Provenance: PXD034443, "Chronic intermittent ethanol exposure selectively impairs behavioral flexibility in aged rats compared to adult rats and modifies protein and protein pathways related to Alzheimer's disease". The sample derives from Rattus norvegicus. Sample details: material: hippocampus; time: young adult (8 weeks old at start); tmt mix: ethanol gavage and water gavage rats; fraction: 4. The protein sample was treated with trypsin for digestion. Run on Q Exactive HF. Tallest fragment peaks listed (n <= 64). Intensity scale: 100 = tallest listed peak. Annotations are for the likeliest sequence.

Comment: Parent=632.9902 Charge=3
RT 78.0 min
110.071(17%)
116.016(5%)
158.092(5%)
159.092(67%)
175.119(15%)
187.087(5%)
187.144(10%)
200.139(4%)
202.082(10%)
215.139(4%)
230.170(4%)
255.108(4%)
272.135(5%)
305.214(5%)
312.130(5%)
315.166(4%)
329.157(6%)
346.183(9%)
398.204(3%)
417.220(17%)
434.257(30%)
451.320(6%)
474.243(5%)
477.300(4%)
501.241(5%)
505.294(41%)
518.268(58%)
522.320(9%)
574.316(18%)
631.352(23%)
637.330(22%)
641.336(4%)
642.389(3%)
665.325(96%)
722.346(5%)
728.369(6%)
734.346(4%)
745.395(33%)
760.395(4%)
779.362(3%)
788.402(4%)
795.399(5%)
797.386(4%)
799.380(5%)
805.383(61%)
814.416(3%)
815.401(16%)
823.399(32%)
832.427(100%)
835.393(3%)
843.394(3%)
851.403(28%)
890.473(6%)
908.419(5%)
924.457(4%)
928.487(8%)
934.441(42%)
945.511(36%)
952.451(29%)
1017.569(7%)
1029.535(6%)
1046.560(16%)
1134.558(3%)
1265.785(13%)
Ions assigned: y1 = 175.12, y3 = 346.18, y4 = 417.22, y5 = 518.27, y6 = 631.35, y7 = 745.40, y8 = 832.43, y9 = 945.51, y10 = 1046.56, b1 = 434.26, b2 = 505.29, b3 = 665.33, b4 = 851.40, b5 = 952.45, y1-NH3 = 158.09, y2-NH3 = 272.14, y3-NH3 = 329.16, y5-NH3 = 501.24, y7-NH3 = 728.37, y8-H2O = 814.42, y8-NH3 = 815.40, y9-NH3 = 928.49, y10-NH3 = 1029.54, b5-H2O = 934.44, b7-H2O = 1134.56, a2 = 477.30, a3 = 637.33, a5 = 924.46, int TI-CO = 187.14, int SN = 202.08, int TI = 215.14, int ISN = 315.17, immonium W = 159.09, intact tag = 305.21
What it could be:
1. [TMTpro]-EAC[Carbamidomethyl]WTISNITAGNR	near certain
PTMs: a TMTpro tag on the N-terminus and carbamidomethylation on C3; Chemical formula: C74[13C]7H130N22[15N]2O26S; Calculated monoisotopic mass: 1895.9484 Da; Intensity explained: 75%; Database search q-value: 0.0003; Neutral mass: 1895.949 Da